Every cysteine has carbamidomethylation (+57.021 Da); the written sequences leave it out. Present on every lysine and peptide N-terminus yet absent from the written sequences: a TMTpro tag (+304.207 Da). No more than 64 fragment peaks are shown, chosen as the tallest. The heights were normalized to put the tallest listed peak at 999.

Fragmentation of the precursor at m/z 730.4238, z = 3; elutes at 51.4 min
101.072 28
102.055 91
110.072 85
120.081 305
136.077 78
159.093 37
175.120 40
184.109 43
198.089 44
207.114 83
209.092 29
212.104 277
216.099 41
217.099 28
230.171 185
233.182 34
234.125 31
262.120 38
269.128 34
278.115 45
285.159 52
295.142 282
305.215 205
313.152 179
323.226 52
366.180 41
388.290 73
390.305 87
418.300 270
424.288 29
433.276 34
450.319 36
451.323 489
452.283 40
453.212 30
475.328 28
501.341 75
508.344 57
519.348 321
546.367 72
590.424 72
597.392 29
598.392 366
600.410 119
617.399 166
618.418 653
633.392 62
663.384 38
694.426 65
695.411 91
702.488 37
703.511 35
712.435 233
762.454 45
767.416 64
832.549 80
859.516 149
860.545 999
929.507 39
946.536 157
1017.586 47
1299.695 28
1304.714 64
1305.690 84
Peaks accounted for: 102.055 (imm. E), 120.081 (imm. F), 184.109 (internal PN-CO), 198.089 (internal NT-H2O), 212.104 (internal PN), 216.099 (internal NT), 234.125 (internal FN-CO), 262.120 (internal FN), 295.142 (internal PNT-H2O), 305.215 (tag ion), 313.152 (internal PNT), 390.305 (a(1)), 418.300 (b(1)), 451.323 (y(1)), 501.341 (b(2)-H2O), 519.348 (b(2)), 590.424 (a(3)), 598.392 (y(2)), 600.410 (b(3)-H2O), 618.418 (b(3)), 694.426 (y(3)-H2O), 695.411 (y(3)-NH3), 712.435 (y(3)), 832.549 (a(5)), 860.545 (b(5)), 929.507 (y(5)-NH3), 946.536 (y(5))
Best hit: LTVLEPNTASFNFK [99%]
Mods: only the fixed ones
Mass error: +4.9 ppm
Matched intensity: 73%
Protein match: Phosphatidylinositol-3,5-bisphosphate 3-phosphatase MTMR6 (Mtmr6, Q8VE11)
Residues: 480-493
Protein's organism: Mus musculus
Measured neutral mass: 2188.250 Da
Order taken from the database: L4-E5, P6-A9, S10-F11

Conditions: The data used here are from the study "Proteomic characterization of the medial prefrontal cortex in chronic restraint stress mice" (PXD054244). Species sampled: Mus musculus. Conditions of this sample: material: medial prefrontal cortex. Digestion enzyme: trypsin. Acquired on Orbitrap Fusion Lumos.